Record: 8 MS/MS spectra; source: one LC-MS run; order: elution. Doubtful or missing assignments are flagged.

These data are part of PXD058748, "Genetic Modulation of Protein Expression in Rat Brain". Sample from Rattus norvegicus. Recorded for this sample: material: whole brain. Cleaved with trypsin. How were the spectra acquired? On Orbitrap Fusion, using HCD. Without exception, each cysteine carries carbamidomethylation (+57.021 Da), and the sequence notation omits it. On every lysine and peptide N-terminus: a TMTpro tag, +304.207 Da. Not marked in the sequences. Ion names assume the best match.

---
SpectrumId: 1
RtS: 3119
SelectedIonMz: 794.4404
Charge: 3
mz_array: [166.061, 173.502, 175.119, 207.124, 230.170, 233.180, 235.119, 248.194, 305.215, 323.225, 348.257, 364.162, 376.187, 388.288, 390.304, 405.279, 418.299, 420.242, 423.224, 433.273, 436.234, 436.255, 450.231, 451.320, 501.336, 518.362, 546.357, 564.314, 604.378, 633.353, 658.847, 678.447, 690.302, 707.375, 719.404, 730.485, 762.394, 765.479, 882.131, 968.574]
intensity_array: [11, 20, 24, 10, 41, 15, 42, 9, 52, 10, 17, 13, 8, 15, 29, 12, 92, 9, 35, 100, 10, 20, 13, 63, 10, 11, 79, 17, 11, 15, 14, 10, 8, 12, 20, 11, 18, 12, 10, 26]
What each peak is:
mz,ion
451.320,y1
678.447,y4
765.479,y5
658.847,y10++
707.375,y11++
433.273,b1
546.357,b2
968.574,b6
405.279,a1
518.362,a2
364.162,internal PHE
423.224,internal PPLD
305.215,intact tag
Candidate peptides:
1. QIPPLDPHENGNSGGIK (0.90)

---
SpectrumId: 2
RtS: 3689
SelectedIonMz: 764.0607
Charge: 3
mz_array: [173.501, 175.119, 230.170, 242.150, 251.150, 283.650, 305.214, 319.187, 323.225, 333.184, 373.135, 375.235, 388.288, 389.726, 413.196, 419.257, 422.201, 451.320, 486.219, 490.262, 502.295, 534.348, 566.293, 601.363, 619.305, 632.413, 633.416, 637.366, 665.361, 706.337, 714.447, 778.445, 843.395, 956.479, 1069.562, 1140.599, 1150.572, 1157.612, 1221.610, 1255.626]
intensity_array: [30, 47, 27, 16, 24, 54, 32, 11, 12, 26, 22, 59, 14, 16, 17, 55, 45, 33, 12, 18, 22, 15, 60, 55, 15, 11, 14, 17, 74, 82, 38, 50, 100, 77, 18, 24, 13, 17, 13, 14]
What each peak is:
mz,ion
175.119,y1
375.235,y3
490.262,y4
619.305,y5
706.337,y6
843.395,y7
422.201,y7++
956.479,y8
1069.562,y9
1140.599,y10
1255.626,y11
419.257,b1
566.293,b2
665.361,b3
778.445,b4
1150.572,b7
1221.610,b8
413.196,y7-H2O++
502.295,b2-CH4SO
601.363,b3-CH4SO
714.447,b4-CH4SO
1157.612,b8-CH4SO
637.366,a3
242.150,internal LQ
251.150,internal LH
373.135,internal QED
486.219,internal LQED
305.214,intact tag
Candidate peptides:
1. NM(+15.99)VLQEDAILHSEDSLR (0.99)

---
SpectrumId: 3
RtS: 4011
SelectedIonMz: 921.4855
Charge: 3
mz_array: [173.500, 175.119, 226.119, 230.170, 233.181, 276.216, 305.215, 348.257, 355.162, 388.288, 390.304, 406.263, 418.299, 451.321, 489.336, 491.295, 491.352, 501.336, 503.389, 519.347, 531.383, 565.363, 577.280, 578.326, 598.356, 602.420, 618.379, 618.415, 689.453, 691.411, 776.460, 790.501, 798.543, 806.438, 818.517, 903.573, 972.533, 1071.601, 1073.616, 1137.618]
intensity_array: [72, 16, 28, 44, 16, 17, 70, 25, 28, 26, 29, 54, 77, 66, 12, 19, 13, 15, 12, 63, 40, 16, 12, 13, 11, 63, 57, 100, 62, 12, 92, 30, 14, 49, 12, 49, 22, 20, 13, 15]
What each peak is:
mz,ion
451.321,y1
598.356,y2
1137.618,y7
418.299,b1
489.336,b2
618.379,b3
972.533,b6
1071.601,b7
1073.616,y7-CH4SO
390.304,a1
355.162,internal EPQ
305.215,intact tag
Candidate peptides:
1. LAEPQEVPQEAEPAEELM(+15.99)K (0.90)

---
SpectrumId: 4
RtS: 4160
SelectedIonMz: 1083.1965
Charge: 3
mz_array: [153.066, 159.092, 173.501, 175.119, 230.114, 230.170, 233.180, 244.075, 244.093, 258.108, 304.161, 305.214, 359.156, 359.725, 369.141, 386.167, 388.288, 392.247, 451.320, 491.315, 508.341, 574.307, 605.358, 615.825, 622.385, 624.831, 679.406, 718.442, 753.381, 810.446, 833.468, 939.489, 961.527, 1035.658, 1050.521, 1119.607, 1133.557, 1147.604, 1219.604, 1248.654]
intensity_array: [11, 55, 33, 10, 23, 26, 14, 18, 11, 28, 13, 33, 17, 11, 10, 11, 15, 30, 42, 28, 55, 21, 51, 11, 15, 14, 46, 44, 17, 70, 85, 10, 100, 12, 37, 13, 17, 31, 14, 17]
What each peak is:
mz,ion
451.320,y1
392.247,b1
491.315,b2
605.358,b3
718.442,b4
833.468,b5
961.527,b6
1147.604,b7
1248.654,b8
1119.607,a7
230.114,internal EQ-CO
244.093,internal DQ
258.108,internal EQ
159.092,imm. W
305.214,intact tag
Candidate peptides:
1. SVNLDQWTPEQIQCMQDM(+15.99)GNTK (0.55)
2. SVNLDQWTPEQIQCM(+15.99)QDMGNTK (0.35)
Positional isomers that this scan does not fully resolve.

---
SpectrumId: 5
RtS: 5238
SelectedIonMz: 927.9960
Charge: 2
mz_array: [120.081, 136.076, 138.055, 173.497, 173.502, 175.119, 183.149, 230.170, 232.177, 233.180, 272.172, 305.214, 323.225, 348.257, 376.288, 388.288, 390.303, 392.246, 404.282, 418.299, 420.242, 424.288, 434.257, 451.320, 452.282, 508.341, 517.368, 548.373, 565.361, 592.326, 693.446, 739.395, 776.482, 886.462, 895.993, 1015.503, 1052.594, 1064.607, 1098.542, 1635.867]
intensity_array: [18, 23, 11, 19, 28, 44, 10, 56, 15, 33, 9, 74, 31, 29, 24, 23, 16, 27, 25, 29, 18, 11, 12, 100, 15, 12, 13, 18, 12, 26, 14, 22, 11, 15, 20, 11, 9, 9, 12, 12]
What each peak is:
mz,ion
451.320,y1
693.446,y3
392.246,b1
592.326,b3
739.395,b4
886.462,b5
1015.503,b6
776.482,y4-CH4SO
1052.594,y6-CH4SO
1098.542,b7-CH4SO
895.993,precursor-CH4SO++
120.081,imm. F
305.214,intact tag
Candidate peptides:
1. SAEFFEM(+15.99)LEK (0.99)

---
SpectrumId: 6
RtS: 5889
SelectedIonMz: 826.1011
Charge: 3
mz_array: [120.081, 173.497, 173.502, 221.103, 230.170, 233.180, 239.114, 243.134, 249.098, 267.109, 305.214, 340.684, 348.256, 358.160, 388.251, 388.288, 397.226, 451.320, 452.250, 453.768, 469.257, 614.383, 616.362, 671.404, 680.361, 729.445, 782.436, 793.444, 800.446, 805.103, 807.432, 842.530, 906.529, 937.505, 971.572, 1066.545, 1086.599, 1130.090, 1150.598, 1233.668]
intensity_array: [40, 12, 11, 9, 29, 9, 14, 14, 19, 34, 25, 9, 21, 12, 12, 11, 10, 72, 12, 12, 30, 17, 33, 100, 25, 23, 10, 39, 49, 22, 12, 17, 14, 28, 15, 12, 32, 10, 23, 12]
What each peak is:
mz,ion
451.320,y1
614.383,y2
671.404,y3
800.446,y4
937.505,y5
469.257,y5++
1066.545,y6
452.250,b1
680.361,b3
793.444,b4
906.529,b5
1150.598,b7
782.436,y4-H2O
616.362,b3-CH4SO
729.445,b4-CH4SO
842.530,b5-CH4SO
971.572,b6-CH4SO
1086.599,b7-CH4SO
1233.668,b8-CH4SO
239.114,internal EH-CO
243.134,internal LE
249.098,internal EH-H2O
267.109,internal EH
358.160,internal LED
120.081,imm. F
305.214,intact tag
Candidate peptides:
1. M(+15.99)LDLLEDFLEHEGYK (0.99)

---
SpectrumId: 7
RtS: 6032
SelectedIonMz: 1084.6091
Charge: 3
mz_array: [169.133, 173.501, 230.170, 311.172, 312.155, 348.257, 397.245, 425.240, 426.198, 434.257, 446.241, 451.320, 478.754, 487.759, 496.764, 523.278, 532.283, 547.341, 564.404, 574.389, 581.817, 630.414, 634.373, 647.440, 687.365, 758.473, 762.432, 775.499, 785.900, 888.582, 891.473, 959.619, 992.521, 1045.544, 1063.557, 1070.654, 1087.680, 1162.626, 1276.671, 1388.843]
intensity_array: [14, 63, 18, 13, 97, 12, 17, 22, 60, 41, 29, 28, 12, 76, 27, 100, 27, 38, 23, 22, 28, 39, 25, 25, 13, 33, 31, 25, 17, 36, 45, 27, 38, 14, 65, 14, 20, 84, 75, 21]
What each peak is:
mz,ion
451.320,y1
564.404,y2
434.257,b1
547.341,b2
634.373,b3
762.432,b4
891.473,b5
992.521,b6
1063.557,b7
1162.626,b8
1276.671,b9
647.440,y3-CH4SO
775.499,y4-CH4SO
888.582,y5-CH4SO
959.619,y6-CH4SO
1087.680,y7-CH4SO
1388.843,y10-CH4SO
1045.544,b7-H2O
311.172,internal VNP
312.155,internal PVD
425.240,internal PVDI
426.198,internal NPVD
Candidate peptides:
1. EISQETAVNPVDIVSTLQALQM(+15.99)LK (0.90)

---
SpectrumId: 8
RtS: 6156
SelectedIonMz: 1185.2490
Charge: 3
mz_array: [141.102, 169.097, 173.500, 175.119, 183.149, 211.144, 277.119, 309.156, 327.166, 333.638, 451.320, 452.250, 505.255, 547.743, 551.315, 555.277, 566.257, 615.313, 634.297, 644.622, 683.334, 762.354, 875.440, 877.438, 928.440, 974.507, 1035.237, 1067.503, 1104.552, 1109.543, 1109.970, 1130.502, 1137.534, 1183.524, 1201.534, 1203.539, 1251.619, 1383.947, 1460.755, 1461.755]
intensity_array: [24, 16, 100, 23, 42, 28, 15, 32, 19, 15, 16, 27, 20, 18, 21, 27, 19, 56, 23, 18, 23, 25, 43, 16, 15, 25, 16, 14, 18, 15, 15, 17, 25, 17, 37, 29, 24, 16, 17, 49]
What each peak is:
mz,ion
175.119,y1
505.255,y4
634.297,y5
762.354,y6
875.440,y7
974.507,y8
1460.755,y12
452.250,b1
615.313,b2
928.440,b5
1130.502,b7
1201.534,b8
551.315,b2-CH4SO
1137.534,b8-CH4SO
1183.524,b8-H2O
327.166,internal PAGT
555.277,internal PAGTLD
Candidate peptides:
1. M(+15.99)YPTDDSAPLPAGTLDQPLFEVIQEAMQR (0.90)